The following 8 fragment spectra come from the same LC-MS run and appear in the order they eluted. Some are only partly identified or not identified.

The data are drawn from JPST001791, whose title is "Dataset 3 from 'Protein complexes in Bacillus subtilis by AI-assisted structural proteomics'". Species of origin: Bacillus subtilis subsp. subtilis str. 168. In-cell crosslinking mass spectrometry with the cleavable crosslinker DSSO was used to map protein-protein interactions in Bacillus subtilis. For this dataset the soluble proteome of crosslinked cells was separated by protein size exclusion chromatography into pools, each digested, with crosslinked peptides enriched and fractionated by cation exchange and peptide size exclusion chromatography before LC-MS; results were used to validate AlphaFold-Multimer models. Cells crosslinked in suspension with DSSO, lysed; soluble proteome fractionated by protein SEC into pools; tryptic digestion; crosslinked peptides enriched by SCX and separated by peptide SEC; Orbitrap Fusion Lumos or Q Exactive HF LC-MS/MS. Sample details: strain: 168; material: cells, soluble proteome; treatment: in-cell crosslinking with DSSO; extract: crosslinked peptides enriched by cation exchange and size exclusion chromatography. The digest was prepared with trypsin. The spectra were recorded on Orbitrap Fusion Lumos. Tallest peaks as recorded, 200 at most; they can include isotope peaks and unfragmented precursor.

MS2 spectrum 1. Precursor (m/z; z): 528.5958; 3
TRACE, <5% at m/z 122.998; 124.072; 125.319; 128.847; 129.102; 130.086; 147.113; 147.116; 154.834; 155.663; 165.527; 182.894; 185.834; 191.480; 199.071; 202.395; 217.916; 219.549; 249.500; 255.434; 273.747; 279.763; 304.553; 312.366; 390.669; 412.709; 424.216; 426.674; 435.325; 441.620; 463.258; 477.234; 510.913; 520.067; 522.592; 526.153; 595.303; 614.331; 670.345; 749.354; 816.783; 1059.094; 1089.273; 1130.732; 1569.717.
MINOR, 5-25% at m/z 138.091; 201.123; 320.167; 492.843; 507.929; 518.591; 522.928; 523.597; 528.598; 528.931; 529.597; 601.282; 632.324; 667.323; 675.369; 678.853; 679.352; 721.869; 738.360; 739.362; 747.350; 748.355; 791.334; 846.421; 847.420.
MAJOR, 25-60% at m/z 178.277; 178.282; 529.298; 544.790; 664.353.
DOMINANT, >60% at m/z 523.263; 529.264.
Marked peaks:
m/z 147.113: y1 +K
m/z 632.324: y5
m/z 747.350: y6 +D
m/z 846.421: y7 +V
m/z 667.323: b6
m/z 738.360: b7 +A
m/z 129.102: y1-H2O
m/z 130.086: y1-NH3
m/z 522.592: p-H2O^3
m/z 528.598: p^3
m/z 522.928: p-H2O^3 13C
m/z 528.931: p^3 13C
m/z 739.362: b7 13C
m/z 748.355: y6 13C
m/z 749.354: y6 13C2
m/z 847.420: y7 13C
First choice: MGHEVLAVDINEEK (0.90)
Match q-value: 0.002
Protein's organism: Bacillus subtilis

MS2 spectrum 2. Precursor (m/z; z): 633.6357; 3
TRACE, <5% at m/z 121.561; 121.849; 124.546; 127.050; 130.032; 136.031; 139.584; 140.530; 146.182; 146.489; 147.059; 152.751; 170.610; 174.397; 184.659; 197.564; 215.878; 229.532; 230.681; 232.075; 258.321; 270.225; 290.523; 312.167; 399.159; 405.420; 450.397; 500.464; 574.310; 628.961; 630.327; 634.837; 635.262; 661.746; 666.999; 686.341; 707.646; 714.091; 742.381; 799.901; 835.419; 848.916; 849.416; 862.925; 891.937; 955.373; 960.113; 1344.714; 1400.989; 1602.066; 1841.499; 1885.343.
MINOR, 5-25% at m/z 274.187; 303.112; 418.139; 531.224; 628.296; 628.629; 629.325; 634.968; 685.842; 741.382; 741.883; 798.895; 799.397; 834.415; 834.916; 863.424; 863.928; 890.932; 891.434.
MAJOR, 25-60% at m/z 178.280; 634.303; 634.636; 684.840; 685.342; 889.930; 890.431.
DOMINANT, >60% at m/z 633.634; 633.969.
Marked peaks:
m/z 274.187: y2 +VR
m/z 629.325: y5 +PEE
m/z 684.840: y11^2
m/z 741.382: y12^2 +I
m/z 798.895: y13^2 +D
m/z 834.415: y14^2 +A
m/z 862.925: y15^2 +G
m/z 232.075: b2 +C[+71.0371]G
m/z 303.112: b3 +A
m/z 418.139: b4 +D
m/z 531.224: b5 +I
m/z 147.059: a1
m/z 633.634: p^3
m/z 630.327: y5 13C
m/z 633.969: p^3 13C
m/z 634.303: p^3 13C2
m/z 634.636: p^3 13C3
m/z 685.342: y11^2 13C
m/z 685.842: y11^2 13C2
m/z 686.341: y11^2 13C3
m/z 741.883: y12^2 13C
m/z 742.381: y12^2 13C2
m/z 799.397: y13^2 13C
m/z 799.901: y13^2 13C2
m/z 834.916: y14^2 13C
m/z 835.419: y14^2 13C2
m/z 863.424: y15^2 13C
m/z 863.928: y15^2 13C2
First choice: C[+71.0371]GADIPIEERDPEEVR (0.90)
Protein's organism: Bacillus subtilis

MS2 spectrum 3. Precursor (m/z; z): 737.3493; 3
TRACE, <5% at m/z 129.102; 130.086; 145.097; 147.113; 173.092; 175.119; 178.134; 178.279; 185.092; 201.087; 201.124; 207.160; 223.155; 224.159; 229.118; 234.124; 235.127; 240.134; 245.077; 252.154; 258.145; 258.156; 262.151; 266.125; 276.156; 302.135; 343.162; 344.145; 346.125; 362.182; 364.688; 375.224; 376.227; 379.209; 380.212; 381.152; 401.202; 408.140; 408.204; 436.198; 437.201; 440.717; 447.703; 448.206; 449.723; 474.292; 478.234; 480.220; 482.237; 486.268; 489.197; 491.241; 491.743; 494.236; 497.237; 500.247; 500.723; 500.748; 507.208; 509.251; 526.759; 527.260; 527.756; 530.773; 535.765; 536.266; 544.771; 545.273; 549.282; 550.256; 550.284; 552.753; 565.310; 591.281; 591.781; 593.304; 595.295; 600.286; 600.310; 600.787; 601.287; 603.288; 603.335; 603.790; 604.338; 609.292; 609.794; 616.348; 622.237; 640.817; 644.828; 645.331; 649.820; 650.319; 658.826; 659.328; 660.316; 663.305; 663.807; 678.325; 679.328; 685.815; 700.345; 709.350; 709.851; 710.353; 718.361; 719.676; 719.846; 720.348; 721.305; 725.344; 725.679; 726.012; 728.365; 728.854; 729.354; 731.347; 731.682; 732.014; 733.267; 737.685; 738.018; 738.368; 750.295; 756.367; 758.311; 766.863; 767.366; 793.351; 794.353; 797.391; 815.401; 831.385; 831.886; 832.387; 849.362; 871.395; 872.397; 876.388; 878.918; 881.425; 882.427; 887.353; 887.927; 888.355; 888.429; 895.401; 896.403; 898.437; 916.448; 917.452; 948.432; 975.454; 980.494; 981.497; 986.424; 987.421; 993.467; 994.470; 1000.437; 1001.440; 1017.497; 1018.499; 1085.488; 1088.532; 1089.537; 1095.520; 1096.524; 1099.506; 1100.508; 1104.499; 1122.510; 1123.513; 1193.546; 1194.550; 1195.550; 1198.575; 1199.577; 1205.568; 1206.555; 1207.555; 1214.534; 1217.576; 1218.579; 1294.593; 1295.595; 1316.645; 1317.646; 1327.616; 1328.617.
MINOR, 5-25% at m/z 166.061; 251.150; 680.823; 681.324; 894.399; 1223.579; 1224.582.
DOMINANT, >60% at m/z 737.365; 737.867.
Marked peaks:
m/z 175.119: y1 +R
m/z 262.151: y2 +S
m/z 436.198: y3 +C[+71.0371]
m/z 549.282: y4 +I
m/z 678.325: y5 +E
m/z 793.351: y6 +D
m/z 894.399: y7 +T
m/z 447.703: y7^2
m/z 993.467: y8 +V
m/z 497.237: y8^2
m/z 1122.510: y9 +E
m/z 1193.546: y10 +A
m/z 1294.593: y11 +T
m/z 258.156: b2 +TR
m/z 486.268: b4 +DI
m/z 600.310: b6 +GG
m/z 728.365: b7 +Q
m/z 364.688: b7^2
m/z 815.401: b8 +S
m/z 408.204: b8^2
m/z 916.448: b9 +T
m/z 1017.497: b10 +T
m/z 509.251: b10^2
m/z 1088.532: b11 +A
m/z 544.771: b11^2
m/z 1217.576: b12 +E
m/z 609.292: b12^2
m/z 1316.645: b13 +V
m/z 658.826: b13^2
m/z 709.350: b14^2 +T
m/z 766.863: b15^2 +D
m/z 831.385: b16^2 +E
m/z 887.927: b17^2 +I
m/z 660.316: y5-H2O
m/z 876.388: y7-H2O
m/z 975.454: y8-H2O
m/z 1104.499: y9-H2O
m/z 552.753: y9-H2O^2
m/z 797.391: b8-H2O
m/z 898.437: b9-H2O
m/z 449.723: b9-H2O^2
m/z 500.247: b10-H2O^2
m/z 535.765: b11-H2O^2
m/z 600.286: b12-H2O^2
m/z 649.820: b13-H2O^2
m/z 700.345: b14-H2O^2
m/z 878.918: b17-H2O^2
m/z 731.347: p-H2O^3
m/z 302.135: internal TAE
m/z 343.162: internal DIGG
m/z 346.125: internal TDE
m/z 401.202: internal TAEV
m/z 437.201: y3 13C
m/z 448.206: y7^2 13C
m/z 500.748: b10-H2O^2 13C
m/z 536.266: b11-H2O^2 13C
m/z 545.273: b11^2 13C
m/z 550.284: y4 13C
m/z 600.787: b12-H2O^2 13C
m/z 601.287: b12-H2O^2 13C2
m/z 609.794: b12^2 13C
m/z 650.319: b13-H2O^2 13C
m/z 659.328: b13^2 13C
m/z 679.328: y5 13C
m/z 709.851: b14^2 13C
m/z 710.353: b14^2 13C2
m/z 731.682: p-H2O^3 13C
m/z 732.014: p-H2O^3 13C2
m/z 767.366: b15^2 13C
m/z 794.353: y6 13C
m/z 831.886: b16^2 13C
m/z 832.387: b16^2 13C2
m/z 888.429: b17^2 13C
m/z 895.401: y7 13C
m/z 896.403: y7 13C2
m/z 917.452: b9 13C
m/z 994.470: y8 13C
m/z 1018.499: b10 13C
m/z 1089.537: b11 13C
m/z 1123.513: y9 13C
m/z 1194.550: y10 13C
m/z 1195.550: y10 13C2
m/z 1218.579: b12 13C
m/z 1295.595: y11 13C
m/z 1317.646: b13 13C
First choice: TRDIGGQSTTAEVTDEIC[+71.0371]SR (0.90)
Protein's organism: Bacillus subtilis

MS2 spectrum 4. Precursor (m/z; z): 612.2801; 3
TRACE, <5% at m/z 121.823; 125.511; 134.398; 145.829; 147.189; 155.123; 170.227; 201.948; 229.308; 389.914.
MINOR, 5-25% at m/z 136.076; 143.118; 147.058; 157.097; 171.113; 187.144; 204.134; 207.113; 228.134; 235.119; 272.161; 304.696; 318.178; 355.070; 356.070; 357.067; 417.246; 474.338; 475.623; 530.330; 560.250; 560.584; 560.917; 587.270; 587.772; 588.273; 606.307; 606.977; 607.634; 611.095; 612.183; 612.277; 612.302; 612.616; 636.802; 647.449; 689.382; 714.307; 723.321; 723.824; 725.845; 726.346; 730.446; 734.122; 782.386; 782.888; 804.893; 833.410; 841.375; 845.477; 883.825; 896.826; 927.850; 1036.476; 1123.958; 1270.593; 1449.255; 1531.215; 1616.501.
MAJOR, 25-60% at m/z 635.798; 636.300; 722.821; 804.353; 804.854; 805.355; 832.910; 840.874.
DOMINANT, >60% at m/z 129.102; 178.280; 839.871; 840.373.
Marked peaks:
m/z 204.134: y2 +GK
m/z 1036.476: y9
m/z 587.270: y10^2 +H
m/z 1270.593: y11 +P
m/z 635.798: y11^2
m/z 722.821: y12^2 +C[+71.0371]
m/z 804.353: y13^2 +Y
m/z 839.871: y14^2 +A
m/z 560.250: y14^3
m/z 157.097: b2 +GV
m/z 228.134: b3 +A
m/z 714.307: y12-NH3^2
m/z 129.102: a2
m/z 612.277: p^3
m/z 136.076: imm Y
m/z 560.584: y14^3 13C
m/z 587.772: y10^2 13C
m/z 588.273: y10^2 13C2
m/z 612.616: p^3 13C
m/z 636.300: y11^2 13C
m/z 636.802: y11^2 13C2
m/z 723.321: y12^2 13C
m/z 723.824: y12^2 13C2
m/z 804.854: y13^2 13C
m/z 805.355: y13^2 13C2
m/z 840.373: y14^2 13C
m/z 840.874: y14^2 13C2
m/z 841.375: y14^2 13C3
First choice: GVAYC[+71.0371]PHC[+71.0371]DGPLFEGK (0.90)
Protein's organism: Bacillus subtilis

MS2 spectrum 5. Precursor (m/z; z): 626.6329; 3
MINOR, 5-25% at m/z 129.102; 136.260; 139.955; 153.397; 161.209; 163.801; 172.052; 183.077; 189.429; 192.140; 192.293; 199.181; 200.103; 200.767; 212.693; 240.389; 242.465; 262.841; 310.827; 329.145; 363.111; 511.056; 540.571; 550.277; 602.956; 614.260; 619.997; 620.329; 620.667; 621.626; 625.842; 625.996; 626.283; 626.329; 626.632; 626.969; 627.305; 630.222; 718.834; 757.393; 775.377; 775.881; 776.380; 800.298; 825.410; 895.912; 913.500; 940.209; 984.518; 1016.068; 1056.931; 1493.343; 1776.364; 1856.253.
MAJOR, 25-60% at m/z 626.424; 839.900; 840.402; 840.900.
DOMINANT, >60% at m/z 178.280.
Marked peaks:
m/z 718.834: y12^2
m/z 775.377: y13^2 +L
m/z 839.900: y14^2 +E
m/z 602.956: y15^3 +Q
m/z 200.103: b2 +AQ
m/z 329.145: b3 +E
m/z 129.102: y1-H2O
m/z 183.077: b2-NH3
m/z 626.632: p^3
m/z 626.969: p^3 13C
m/z 627.305: p^3 13C2
m/z 775.881: y13^2 13C
m/z 776.380: y13^2 13C2
m/z 840.402: y14^2 13C
m/z 840.900: y14^2 13C2
First choice: AQELVNAAHEFC[+71.0371]PYSK (0.60)

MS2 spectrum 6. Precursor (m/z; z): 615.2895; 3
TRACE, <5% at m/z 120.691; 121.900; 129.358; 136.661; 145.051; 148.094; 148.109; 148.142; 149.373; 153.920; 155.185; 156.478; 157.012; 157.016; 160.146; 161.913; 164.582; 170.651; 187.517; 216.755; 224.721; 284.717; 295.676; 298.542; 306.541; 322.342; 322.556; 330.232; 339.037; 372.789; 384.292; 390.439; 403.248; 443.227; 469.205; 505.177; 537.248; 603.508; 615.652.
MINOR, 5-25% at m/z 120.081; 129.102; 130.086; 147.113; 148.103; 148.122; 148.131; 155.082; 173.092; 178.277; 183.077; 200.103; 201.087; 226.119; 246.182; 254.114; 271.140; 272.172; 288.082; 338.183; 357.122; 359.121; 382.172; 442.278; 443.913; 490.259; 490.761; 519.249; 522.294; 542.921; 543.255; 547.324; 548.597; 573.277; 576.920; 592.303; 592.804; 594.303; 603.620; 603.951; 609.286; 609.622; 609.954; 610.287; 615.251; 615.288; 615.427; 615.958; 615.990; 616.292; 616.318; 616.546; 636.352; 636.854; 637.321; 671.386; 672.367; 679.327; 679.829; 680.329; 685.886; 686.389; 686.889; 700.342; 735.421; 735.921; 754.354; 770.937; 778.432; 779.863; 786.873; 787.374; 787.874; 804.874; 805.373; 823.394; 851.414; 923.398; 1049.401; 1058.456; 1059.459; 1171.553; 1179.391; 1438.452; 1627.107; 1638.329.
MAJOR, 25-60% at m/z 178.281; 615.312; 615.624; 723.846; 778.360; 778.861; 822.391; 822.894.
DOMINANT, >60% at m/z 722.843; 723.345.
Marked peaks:
m/z 147.113: y1 +K
m/z 246.182: y2 +V
m/z 522.294: y4 +EF
m/z 637.321: y5 +D
m/z 851.414: y7 +DV
m/z 490.259: y8^2 +K
m/z 592.303: y10^2 +GF
m/z 679.327: y11^2 +C[+71.0371]
m/z 722.843: y12^2 +S
m/z 786.873: y13^2 +Q
m/z 822.391: y14^2 +A
m/z 548.597: y14^3
m/z 201.087: b2 +EA
m/z 129.102: y1-H2O
m/z 130.086: y1-NH3
m/z 778.360: y13-NH3^2
m/z 183.077: b2-H2O
m/z 254.114: b3-H2O
m/z 382.172: b4-H2O
m/z 469.205: b5-H2O
m/z 173.092: a2
m/z 609.286: p-H2O^3
m/z 615.288: p^3
m/z 271.140: internal AAQ
m/z 120.081: imm F
m/z 490.761: y8^2 13C
m/z 592.804: y10^2 13C
m/z 615.624: p^3 13C
m/z 615.958: p^3 13C2
m/z 616.292: p^3 13C3
m/z 679.829: y11^2 13C
m/z 680.329: y11^2 13C2
m/z 723.345: y12^2 13C
m/z 723.846: y12^2 13C2
m/z 778.861: y13-NH3^2 13C
m/z 787.374: y13^2 13C
m/z 787.874: y13^2 13C2
m/z 822.894: y14^2 13C
m/z 823.394: y14^2 13C2
First choice: EAAQSC[+71.0371]GFKDVDEFVK (0.90)
Protein's organism: Bacillus subtilis

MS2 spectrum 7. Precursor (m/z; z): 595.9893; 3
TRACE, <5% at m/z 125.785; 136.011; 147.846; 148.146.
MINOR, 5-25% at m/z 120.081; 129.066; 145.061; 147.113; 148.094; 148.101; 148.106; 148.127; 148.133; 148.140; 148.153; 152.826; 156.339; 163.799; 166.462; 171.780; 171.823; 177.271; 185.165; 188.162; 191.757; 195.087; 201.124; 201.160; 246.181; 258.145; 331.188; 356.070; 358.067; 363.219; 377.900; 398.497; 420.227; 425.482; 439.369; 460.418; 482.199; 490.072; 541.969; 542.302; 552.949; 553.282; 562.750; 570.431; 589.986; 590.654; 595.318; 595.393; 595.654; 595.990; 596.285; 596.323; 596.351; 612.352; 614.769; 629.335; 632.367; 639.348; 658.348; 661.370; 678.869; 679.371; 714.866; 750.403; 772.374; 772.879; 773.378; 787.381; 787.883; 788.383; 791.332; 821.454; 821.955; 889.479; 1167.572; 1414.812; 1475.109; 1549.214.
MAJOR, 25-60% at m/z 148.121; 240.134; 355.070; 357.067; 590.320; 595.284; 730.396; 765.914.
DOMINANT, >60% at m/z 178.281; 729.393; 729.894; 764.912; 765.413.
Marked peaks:
m/z 147.113: y1 +K
m/z 246.181: y2 +V
m/z 420.227: y3 +C[+71.0371]
m/z 661.370: y6 +GAI
m/z 331.188: y6^2
m/z 889.479: y8 +DL
m/z 629.335: y11^2 +RPD
m/z 678.869: y12^2 +V
m/z 729.393: y13^2 +T
m/z 764.912: y14^2 +A
m/z 821.454: y15^2 +L
m/z 145.061: b2 +GS
m/z 258.145: b3 +L
m/z 240.134: b3-H2O
m/z 589.986: p-H2O^3
m/z 595.990: p^3
m/z 590.320: p-H2O^3 13C
m/z 590.654: p-H2O^3 13C2
m/z 596.323: p^3 13C
m/z 679.371: y12^2 13C
m/z 729.894: y13^2 13C
m/z 730.396: y13^2 13C2
m/z 765.413: y14^2 13C
m/z 765.914: y14^2 13C2
m/z 821.955: y15^2 13C
First choice: GSLATVRPDDLGAIC[+71.0371]VK (0.90)
Protein's organism: Bacillus subtilis

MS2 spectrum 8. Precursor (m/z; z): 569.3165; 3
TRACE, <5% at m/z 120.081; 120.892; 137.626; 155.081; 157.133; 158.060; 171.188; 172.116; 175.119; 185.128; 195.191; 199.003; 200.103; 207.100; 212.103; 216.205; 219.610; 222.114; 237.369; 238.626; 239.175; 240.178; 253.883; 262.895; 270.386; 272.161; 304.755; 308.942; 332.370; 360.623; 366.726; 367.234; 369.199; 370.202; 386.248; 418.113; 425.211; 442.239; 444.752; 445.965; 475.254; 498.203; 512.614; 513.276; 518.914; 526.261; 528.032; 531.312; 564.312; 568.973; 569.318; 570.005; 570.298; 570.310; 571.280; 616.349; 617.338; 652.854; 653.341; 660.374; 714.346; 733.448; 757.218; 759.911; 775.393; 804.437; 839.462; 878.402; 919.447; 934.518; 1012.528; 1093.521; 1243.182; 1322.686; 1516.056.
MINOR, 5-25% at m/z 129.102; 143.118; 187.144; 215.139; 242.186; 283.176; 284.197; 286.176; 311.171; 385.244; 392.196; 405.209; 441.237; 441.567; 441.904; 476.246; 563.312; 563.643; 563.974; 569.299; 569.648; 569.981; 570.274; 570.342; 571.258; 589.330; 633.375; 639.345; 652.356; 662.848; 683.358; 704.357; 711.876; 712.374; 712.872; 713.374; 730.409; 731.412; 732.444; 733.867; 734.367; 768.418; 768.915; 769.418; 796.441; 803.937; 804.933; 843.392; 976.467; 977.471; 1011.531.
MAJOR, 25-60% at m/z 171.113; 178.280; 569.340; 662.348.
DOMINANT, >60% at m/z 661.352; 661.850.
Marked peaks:
m/z 175.119: y1 +R
m/z 369.199: y3 +GH
m/z 683.358: y6 +ISN
m/z 796.441: y7 +L
m/z 1011.531: y9 +SQ
m/z 661.352: y13^2
m/z 711.876: y14^2 +T
m/z 768.418: y15^2 +L
m/z 512.614: y15^3
m/z 803.937: y16^2 +A
m/z 171.113: b2 +VA
m/z 284.197: b3 +L
m/z 385.244: b4 +T
m/z 759.911: y15-NH3^2
m/z 367.234: b4-H2O
m/z 143.118: a2
m/z 563.312: p-H2O^3
m/z 563.643: p-NH3^3
m/z 569.318: p^3
m/z 155.081: internal PG
m/z 157.133: internal AL-CO
m/z 185.128: internal AL
m/z 187.144: internal LT-CO
m/z 212.103: internal PGG
m/z 215.139: internal LT
m/z 286.176: internal ALT
m/z 311.171: internal PGGV
m/z 526.261: internal PGGVSQ
m/z 172.116: b2 13C
m/z 386.248: b4 13C
m/z 563.974: p-NH3^3 13C
m/z 564.312: p-NH3^3 13C2
m/z 661.850: y13^2 13C
m/z 662.348: y13^2 13C2
m/z 662.848: y13^2 13C3
m/z 712.374: y14^2 13C
m/z 712.872: y14^2 13C2
m/z 713.374: y14^2 13C3
m/z 768.915: y15^2 13C
m/z 769.418: y15^2 13C2
m/z 804.437: y16^2 13C
m/z 1012.528: y9 13C
First choice: VALTPGGVSQLISNGHR (0.99)
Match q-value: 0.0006
Protein's organism: Bacillus subtilis